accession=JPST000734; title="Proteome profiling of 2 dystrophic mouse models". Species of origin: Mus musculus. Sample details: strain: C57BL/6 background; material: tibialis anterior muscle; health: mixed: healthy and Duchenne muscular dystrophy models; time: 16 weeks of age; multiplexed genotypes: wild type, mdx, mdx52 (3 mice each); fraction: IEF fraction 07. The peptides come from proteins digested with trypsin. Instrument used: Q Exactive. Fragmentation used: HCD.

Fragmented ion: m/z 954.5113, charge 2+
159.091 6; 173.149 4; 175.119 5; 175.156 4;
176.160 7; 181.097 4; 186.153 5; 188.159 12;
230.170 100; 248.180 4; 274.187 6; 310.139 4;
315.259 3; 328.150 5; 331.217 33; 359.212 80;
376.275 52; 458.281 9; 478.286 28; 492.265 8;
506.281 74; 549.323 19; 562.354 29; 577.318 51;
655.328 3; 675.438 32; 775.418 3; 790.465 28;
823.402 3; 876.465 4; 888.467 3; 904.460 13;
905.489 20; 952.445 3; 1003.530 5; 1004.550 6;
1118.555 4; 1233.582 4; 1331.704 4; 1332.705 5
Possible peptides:
1. [+229.1629]-EFAPTEVN[+0.9840]DIWK[+229.1629] - 99%
Modified residues: a TMT 6/10/11-plex tag on the N-terminus, deamidation on N8 and a TMT 6/10/11-plex tag on K12
Chemical formula: C83[13C]8H136N16[15N]2O26
Theoretical neutral mass: 1907.0082 Da
Explained intensity: 87%
Cleavages seen: 10 of 11
Organism: Mus musculus
Order taken from the database: P4-T5
Assigned peaks: 159.09 -> immonium W, 230.17 -> whole tag, 310.14 -> int PTE-H2O, 328.15 -> int PTE, 331.22 -> a1, 359.21 -> b1, 376.28 -> y1, 478.29 -> a2, 506.28 -> b2, 549.32 -> a3, 562.35 -> y2, 577.32 -> b3, 675.44 -> y3, 775.42 -> b5, 790.47 -> y4, 876.47 -> a6, 888.47 -> y5-NH3, 904.46 -> b6, 905.49 -> y5, 1003.53 -> b7, 1118.56 -> b8, 1233.58 -> b9, 1331.70 -> y9, 1332.71 -> y9 13C